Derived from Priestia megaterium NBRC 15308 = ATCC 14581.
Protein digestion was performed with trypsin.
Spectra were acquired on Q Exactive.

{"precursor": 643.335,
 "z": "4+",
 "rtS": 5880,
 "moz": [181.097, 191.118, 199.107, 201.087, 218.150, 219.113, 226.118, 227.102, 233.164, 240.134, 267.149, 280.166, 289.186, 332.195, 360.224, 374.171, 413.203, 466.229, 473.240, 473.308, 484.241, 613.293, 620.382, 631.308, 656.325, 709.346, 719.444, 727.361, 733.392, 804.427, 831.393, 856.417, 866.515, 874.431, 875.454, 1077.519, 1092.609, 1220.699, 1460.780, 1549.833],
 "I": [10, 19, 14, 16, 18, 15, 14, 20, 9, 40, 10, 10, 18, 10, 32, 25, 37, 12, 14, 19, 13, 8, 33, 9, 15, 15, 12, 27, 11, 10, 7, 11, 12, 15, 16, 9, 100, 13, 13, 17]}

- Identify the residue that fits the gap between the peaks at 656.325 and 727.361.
  Measured gap 71.036 versus residue mass 71.037: a match to alanine (A).

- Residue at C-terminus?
  K = lysine.

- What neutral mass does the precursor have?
  Neutral mass: 2569.311 Da; formula: (m/z − 1.00728) × 4.

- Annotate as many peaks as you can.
  218.150  y2 +AK
289.186  y3 +A
360.224  y4 +A
473.308  y5 +L
620.382  y6 +F
719.444  y7 +V
866.515  y8 +F
1092.609  y10 +PE
1220.699  y11 +K
1549.833  y14 +AEE
656.325  b6
727.361  b7 +A
874.431  b8 +F
1460.780  y13-H2O
226.118  b2-H2O
227.102  b2-NH3
709.346  b7-H2O
856.417  b8-H2O
181.097  int. PT-H2O
191.118  int. AF-CO
199.107  int. PT
201.087  int. AE
219.113  int. AF
332.195  int. FLA
374.171  int. PEF
413.203  int. PTVD
473.240  int. PEFV
484.241  int. EEKP
631.308  int. PTVDAF
733.392  int. PEFVFL

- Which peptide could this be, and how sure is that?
  DKPTVDAFFAEEKPEFVFLAAAK
Posterior probability: 99%

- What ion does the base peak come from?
  m/z 1092.609 corresponds to y10, i.e. the last 10 residues (PEFVFLAAAK), charge 1+.

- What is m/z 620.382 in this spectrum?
  At m/z 620.382 the ion is y6, which denotes the last 6 residues (FLAAAK), charge 1+.